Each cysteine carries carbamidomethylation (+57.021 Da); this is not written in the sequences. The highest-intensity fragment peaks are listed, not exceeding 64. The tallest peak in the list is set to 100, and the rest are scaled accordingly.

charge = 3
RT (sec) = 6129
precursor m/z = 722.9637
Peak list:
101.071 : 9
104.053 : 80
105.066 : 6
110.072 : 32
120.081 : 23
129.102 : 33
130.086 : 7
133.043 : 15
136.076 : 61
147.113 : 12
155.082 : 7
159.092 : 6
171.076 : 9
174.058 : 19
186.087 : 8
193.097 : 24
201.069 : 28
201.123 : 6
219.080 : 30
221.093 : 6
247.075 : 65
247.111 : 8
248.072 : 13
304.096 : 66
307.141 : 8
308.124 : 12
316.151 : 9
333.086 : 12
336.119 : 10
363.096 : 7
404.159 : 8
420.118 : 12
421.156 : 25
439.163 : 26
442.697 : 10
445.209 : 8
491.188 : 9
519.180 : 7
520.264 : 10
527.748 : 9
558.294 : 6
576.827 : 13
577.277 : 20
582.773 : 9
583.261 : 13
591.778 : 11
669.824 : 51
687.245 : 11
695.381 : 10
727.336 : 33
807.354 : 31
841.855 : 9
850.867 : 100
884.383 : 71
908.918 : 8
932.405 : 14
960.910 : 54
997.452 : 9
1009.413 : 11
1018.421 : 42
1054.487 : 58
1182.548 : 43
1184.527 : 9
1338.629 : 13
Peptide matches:
1. MDGYSCDGVQGICFGGRCK (confidence 0.99)
Mods: only the fixed ones | Elemental formula: C87H135N27O30S4 | Calculated mass: 2165.8751 Da | Precursor error: -2.7 ppm | Matched intensity: 77% | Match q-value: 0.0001 | From protein: Disintegrin and metalloproteinase domain-containing protein 22 (ADAM22, Q9P0K1) | Organism: Homo sapiens | Stretches of unproven order: G8-V9, G11-I12, C13-G15, G16-R17
Peak labels: y1 (147.113) | y2 (307.141) | y4 (520.264) | y7 (884.383) | y7²⁺ (442.697) | y9 (1054.487) | y9²⁺ (527.748) | y10 (1182.548) | y10²⁺ (591.778) | y12 (1338.629) | y12²⁺ (669.824) | y13²⁺ (727.336) | y14²⁺ (807.354) | y15²⁺ (850.867) | y16²⁺ (932.405) | y17²⁺ (960.910) | y18²⁺ (1018.421) | b2 (247.075) | b3 (304.096) | y1-H2O (129.102) | y1-NH3 (130.086) | y10-NH3²⁺ (583.261) | y15-H2O²⁺ (841.855) | y18-H2O²⁺ (1009.413) | a2 (219.080) | int(QG) (186.087) | int(GY-CO) (193.097) | int(GY) (221.093) | int(GYS) (308.124) | int(CDG) (333.086) | int(DGY) (336.119) | int(SCD) (363.096) | int(SCDG) (420.118) | Q immonium (101.071) | M immonium (104.053) | F immonium (120.081) | C(cam) immonium (133.043) | Y immonium (136.076)

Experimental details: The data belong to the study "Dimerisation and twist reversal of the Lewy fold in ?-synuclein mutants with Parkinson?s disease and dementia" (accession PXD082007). Sample origin: Homo sapiens. Proteins were digested with trypsin. Precursor fragmentation: HCD.